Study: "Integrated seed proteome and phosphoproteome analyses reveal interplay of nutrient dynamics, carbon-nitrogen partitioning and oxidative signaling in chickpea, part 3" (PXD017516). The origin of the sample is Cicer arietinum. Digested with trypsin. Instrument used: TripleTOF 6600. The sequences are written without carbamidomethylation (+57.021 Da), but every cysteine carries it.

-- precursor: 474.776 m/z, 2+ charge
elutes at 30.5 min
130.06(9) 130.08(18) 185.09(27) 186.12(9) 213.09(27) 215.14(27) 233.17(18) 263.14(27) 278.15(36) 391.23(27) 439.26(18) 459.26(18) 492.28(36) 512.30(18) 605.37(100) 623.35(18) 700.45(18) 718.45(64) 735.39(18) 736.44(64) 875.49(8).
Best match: ETILTLMK
How sure: secure, 99%
Molecular formula: C42H77N9O13S
Monoisotopic mass: 947.5362 Da
Intensity explained: 64%
Stretches of unproven order: E1-T2, M7-K8
Assigned peaks:
130.06(9)[?] 130.08(18)[y1-NH3] 185.09(27)[?] 186.12(9)[?] 213.09(27)[b2-H2O] 215.14(27)[int. TI] 233.17(18)[?] 263.14(27)[?] 278.15(36)[y2] 391.23(27)[y3] 439.26(18)[b4-H2O] 459.26(18)[int. LTLM] 492.28(36)[y4] 512.30(18)[?] 605.37(100)[y5] 623.35(18)[?] 700.45(18)[y6-H2O] 718.45(64)[y6] 735.39(18)[?] 736.44(64)[?] 875.49(8)[?].